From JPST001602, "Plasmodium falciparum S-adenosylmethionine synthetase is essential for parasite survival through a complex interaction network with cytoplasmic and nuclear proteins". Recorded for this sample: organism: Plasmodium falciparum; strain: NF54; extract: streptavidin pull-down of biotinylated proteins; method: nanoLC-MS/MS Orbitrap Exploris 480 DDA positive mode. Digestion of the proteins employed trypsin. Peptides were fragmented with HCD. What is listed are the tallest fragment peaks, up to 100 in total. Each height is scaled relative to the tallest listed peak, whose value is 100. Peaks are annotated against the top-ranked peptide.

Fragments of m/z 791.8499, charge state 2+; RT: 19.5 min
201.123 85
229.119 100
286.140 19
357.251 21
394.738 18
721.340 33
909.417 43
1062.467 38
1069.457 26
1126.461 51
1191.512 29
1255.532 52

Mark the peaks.
229.119: b2
201.123: a2
1255.532: y11
1126.461: y10
909.417: y8
1062.467: y10-CH4SO
721.340: y6
1191.512: y11-CH4SO
1069.457: y9
357.251: y3
286.140: int. VEG

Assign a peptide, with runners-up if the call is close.
* EVVEGC(cam)STGM(ox)C(cam)PLK (0.99)

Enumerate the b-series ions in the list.
b2.